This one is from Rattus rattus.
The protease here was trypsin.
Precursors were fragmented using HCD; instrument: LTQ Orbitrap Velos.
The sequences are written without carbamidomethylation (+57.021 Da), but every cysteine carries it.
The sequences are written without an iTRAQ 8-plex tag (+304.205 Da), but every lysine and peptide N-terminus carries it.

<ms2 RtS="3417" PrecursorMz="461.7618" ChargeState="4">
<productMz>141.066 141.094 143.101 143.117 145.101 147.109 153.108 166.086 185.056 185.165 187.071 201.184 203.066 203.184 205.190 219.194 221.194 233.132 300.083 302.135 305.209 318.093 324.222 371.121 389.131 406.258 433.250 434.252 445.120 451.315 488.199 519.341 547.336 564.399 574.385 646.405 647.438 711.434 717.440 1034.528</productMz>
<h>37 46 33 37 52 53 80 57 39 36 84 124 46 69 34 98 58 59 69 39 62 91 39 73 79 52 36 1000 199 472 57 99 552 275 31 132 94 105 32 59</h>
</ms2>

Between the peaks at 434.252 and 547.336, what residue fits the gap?
Observed difference: 113.084. Matching residue: leucine or isoleucine (L/I). Residue mass: 113.084.

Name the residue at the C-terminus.
It is lysine (K).

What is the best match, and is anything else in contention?
EIVADSDVM[+15.9949]LK, 99%

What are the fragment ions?
185.056 -> internal DS-H2O, 187.071 -> internal AD, 203.066 -> internal DS, 300.083 -> internal DSD-H2O, 302.135 -> internal SDV, 305.209 -> intact tag, 318.093 -> internal DSD, 389.131 -> internal ADSD, 406.258 -> a1, 434.252 -> b1, 451.315 -> y1, 519.341 -> a2, 547.336 -> b2, 564.399 -> y2, 646.405 -> b3, 647.438 -> y3-CH4SO, 711.434 -> y3, 717.440 -> b4, 1034.528 -> b7

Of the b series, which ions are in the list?
b1, b2, b3, b4 and b7.

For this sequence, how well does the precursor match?
Theoretical m/z = 461.7628, thus error = -2.2 ppm.

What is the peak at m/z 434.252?
m/z 434.252 is labelled b1, which refers to the first residue (E), charge 1+.